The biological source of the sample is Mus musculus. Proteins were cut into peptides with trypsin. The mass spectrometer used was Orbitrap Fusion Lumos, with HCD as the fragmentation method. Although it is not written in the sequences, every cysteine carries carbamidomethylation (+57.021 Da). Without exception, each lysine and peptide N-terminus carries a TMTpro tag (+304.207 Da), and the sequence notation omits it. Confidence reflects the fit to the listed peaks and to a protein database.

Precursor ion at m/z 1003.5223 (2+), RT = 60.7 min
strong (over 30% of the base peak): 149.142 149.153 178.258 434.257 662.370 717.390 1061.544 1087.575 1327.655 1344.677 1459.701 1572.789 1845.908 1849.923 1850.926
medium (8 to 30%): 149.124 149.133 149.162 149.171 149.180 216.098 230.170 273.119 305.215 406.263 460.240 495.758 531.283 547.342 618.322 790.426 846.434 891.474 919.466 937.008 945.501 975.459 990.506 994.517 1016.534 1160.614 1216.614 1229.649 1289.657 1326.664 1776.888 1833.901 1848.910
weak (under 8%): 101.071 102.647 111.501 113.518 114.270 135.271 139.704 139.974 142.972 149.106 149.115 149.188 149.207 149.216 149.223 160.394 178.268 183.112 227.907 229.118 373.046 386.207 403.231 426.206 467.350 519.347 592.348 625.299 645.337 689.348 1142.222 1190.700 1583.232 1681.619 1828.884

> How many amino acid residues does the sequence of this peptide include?
Peptide length = 15 residues.

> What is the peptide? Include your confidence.
  EIDQEAAVEVSQLRD (very high)

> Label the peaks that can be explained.
ion	m/z
immonium Q	101.071
int(SQ)	216.098
int(ID)	229.118
y2-NH3	273.119
tag ion	305.215
y3-NH3	386.207
y3	403.231
a1	406.263
b1	434.257
a2	519.347
b2	547.342
y5	618.322
b3	662.370
y6	717.390
b4	790.426
y7	846.434
a5	891.474
b5	919.466
b14++	937.008
y8	945.501
b6	990.506
parent-H2O++	994.517
y9	1016.534
b7	1061.544
y10	1087.575
b8	1160.614
y11	1216.614
b9	1289.657
y12-H2O	1326.664
y12-NH3	1327.655
y12	1344.677
y13	1459.701
y14	1572.789

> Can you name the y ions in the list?
y3, y5, y6, y7, y8, y9, y10, y11, y12, y13 and y14.

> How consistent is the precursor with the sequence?
The computed m/z is 1003.5217; the error is therefore +0.6 ppm.

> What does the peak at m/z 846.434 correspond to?
The ion y7 gives the peak at m/z 846.434; it corresponds to the last 7 residues (EVSQLRD), charge 1+.